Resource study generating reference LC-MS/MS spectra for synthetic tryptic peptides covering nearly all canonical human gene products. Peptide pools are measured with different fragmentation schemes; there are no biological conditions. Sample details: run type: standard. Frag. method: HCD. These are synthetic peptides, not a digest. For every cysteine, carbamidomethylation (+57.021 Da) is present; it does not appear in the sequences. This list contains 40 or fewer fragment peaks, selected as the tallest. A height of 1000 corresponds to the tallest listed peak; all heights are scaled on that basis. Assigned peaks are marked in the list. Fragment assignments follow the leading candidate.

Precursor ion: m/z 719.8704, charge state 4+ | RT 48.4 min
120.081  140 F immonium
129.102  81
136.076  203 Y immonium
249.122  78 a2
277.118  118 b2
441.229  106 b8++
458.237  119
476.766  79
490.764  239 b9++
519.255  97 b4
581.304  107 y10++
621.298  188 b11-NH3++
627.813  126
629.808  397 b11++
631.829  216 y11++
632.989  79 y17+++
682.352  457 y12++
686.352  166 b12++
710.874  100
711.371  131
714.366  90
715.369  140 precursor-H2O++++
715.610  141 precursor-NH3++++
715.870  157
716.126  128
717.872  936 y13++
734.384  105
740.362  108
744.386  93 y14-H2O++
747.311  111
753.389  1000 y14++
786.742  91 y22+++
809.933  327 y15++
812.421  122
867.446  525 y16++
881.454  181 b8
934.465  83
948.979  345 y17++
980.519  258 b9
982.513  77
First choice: FENKPPPAVYDLAATTSQLGEWAKSR, 90%
Mods: none
Theoretical neutral mass: 2875.4505 Da
Precursor mass error: +0.7 ppm
Share of listed intensity explained: 80%
Backbone bonds with an ion: 11 of 25
Measured neutral mass: 2875.452 Da
Stretches of unproven order: F1-E2, N3-K4, P5-A8, S17-R26